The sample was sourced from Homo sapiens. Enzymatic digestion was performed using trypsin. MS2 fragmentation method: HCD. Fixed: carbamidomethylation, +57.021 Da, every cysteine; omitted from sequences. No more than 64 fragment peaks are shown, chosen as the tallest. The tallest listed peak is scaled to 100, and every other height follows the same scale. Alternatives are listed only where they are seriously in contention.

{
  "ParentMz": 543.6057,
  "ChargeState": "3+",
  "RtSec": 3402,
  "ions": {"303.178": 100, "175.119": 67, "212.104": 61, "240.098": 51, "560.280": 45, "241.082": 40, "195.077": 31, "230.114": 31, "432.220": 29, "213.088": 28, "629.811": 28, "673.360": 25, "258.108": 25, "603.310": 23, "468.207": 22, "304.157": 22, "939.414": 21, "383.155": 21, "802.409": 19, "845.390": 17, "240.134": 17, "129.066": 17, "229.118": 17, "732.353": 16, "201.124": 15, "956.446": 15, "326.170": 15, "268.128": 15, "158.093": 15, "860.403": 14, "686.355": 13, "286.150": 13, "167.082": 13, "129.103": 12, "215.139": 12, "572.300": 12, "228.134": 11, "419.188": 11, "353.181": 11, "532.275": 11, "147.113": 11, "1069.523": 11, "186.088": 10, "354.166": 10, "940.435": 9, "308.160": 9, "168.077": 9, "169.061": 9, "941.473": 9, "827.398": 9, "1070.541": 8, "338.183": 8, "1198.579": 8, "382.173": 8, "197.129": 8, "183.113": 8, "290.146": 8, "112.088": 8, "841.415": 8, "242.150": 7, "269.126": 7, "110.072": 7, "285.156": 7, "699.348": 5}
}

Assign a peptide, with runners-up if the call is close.
1. QEIDNARELQEQR	0.99

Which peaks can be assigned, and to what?
303.178 [y2], 175.119 [y1], 240.098 [b2-18], 560.280 [y4], 241.082 [b2-17], 230.114 [a2], 432.220 [y3], 629.811 [y10^2+], 673.360 [y5], 258.108 [b2], 468.207 [b4-18], 939.414 [b8-17], 802.409 [y6], 229.118 [ID internal], 201.124 [ID-28 internal], 956.446 [b8], 158.093 [y1-17], 686.355 [y11^2+], 286.150 [y2-17], 572.300 [y9^2+], 353.181 [b3-18], 1069.523 [b9], 186.088 [NA internal], 354.166 [b3-17], 941.473 [y7-17], 827.398 [b7], 112.088 [Imm-R-17], 242.150 [LQ internal]

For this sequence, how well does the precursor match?
Calculation gives m/z 543.6044, hence an error of +2.4 ppm.

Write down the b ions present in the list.
b2, b7, b8 and b9.

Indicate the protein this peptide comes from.
Homer protein homolog 1 (HOMER1, Q86YM7), residues 272 to 284.

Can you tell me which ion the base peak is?
m/z 303.178 = y2; the last 2 residues (QR), charge 1+.